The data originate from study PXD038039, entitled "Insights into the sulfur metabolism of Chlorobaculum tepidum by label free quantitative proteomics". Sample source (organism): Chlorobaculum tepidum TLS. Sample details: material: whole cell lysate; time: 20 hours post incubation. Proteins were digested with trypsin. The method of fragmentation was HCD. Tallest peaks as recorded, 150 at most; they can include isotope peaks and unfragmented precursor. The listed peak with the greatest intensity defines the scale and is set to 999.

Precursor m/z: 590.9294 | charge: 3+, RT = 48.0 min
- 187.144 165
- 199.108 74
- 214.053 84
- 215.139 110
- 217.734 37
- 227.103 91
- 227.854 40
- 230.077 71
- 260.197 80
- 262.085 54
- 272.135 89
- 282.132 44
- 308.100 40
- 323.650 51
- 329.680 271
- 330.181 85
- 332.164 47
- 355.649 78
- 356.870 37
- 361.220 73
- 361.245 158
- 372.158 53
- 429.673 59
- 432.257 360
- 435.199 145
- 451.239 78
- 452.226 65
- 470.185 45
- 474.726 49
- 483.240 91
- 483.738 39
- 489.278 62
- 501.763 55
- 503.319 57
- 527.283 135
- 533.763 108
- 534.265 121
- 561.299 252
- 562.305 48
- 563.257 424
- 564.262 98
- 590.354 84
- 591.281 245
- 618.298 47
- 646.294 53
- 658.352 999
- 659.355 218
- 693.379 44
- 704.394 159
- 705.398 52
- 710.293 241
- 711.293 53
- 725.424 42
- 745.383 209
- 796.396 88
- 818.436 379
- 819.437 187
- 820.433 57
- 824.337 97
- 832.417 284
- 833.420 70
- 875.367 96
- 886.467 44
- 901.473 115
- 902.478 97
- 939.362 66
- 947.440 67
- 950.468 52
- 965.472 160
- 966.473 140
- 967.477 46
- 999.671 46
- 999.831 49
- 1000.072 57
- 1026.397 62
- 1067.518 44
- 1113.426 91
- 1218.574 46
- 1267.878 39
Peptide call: RDYQM(ox)NDSSPEASVR (almost certain)
Formula: C70H111N23O29S | Error: +1.4 ppm | Matched intensity: 54% | Cleavages seen: 11 of 14 | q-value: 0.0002 | Species: Chlorobaculum tepidum | Peptide ends: one end was not made by the enzyme | Residues whose order the peaks leave open: R1-D2, S13-R15
Peak labels:
PE-CO internal	199.11
PE internal	227.10
ND internal	230.08
M(ox)N internal	262.09
b2	272.14
b4++	282.13
y6++	329.68
y6++ isotope	330.18
b5++	355.65
y3	361.22
y4	432.26
b3	435.20
b7++	470.19
y5	561.30
y5 isotope	562.31
b4	563.26
b4 isotope	564.26
b5-CH4SO	646.29
y6	658.35
y6 isotope	659.36
b5	710.29
b5 isotope	711.29
y7	745.38
b6	824.34
y8	832.42
y8 isotope	833.42
b7-CH4SO	875.37
b7	939.36
y9	947.44
b8	1026.40
b9	1113.43